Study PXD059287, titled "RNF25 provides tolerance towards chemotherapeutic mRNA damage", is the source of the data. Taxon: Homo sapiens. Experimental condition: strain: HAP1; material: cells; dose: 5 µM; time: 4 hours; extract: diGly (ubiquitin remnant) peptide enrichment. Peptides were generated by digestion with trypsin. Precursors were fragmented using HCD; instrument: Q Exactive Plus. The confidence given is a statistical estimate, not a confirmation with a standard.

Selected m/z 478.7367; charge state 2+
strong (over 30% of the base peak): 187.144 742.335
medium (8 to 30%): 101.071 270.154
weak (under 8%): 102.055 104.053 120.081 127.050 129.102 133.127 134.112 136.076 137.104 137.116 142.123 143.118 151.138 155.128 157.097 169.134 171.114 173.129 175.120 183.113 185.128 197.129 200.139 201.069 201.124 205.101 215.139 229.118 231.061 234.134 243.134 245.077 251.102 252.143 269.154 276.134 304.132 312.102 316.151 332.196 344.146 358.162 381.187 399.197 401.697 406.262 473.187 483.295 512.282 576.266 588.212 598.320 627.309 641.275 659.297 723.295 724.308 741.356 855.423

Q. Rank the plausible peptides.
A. TIDDLEDK(+8), probability 99%

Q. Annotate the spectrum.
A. 187.144 is a2; 742.335 is y6; 270.154 is y2; 512.282 is y4; 215.139 is b2; 344.146 is int. IDD; 381.187 is y3-H2O; 627.309 is y5; 155.128 is y1; 137.116 is y1-H2O; 399.197 is y3; 855.423 is y7; 358.162 is int. DLE; 243.134 is int. LE; 102.055 is Imm-E; 473.187 is int. DDLE; 231.061 is int. DD; 201.124 is int. ID-CO; 252.143 is y2-H2O; 229.118 is int. ID; 197.129 is b2-H2O; 245.077 is int. ED

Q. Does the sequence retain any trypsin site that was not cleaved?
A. There are none.

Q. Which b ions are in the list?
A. b2.

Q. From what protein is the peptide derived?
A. Isoform 2 of Tropomyosin alpha-3 chain (TPM3, P06753-2), residues 216 to 223.